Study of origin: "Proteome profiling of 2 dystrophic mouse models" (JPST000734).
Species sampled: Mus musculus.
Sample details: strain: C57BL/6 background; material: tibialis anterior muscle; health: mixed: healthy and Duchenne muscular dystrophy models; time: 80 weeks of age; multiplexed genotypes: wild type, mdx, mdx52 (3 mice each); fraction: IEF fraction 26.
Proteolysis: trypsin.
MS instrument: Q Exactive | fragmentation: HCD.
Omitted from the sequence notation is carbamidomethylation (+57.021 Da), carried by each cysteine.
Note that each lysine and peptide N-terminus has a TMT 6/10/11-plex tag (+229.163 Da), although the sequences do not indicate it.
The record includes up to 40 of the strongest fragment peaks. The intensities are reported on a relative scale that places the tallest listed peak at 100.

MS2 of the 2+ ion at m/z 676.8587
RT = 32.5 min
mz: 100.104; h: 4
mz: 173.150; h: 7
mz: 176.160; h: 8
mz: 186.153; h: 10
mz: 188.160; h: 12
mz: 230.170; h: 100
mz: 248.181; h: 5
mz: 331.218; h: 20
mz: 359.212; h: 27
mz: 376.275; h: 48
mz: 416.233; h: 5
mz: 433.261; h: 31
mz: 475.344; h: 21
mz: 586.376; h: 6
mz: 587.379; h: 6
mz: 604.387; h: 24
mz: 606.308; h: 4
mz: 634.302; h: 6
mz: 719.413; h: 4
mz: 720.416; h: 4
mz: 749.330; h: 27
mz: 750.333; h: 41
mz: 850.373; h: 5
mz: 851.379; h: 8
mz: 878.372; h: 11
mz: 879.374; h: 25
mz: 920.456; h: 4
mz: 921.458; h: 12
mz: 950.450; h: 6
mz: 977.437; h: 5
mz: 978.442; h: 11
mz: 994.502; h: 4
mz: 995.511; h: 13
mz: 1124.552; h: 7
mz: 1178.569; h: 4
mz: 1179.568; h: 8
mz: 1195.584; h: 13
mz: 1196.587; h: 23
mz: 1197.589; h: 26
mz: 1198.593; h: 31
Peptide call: EEM(ox)NEVK
Confidence: 0.45
Neutral mass: 1351.703 Da
Fragment annotation:
230.170: whole tag
331.218: a_1
359.212: b_1
376.275: y_1
475.344: y_2
586.376: y_3-H2O
604.387: y_3
749.330: b_4
850.373: a_5
878.372: b_5
977.437: b_6
994.502: y_6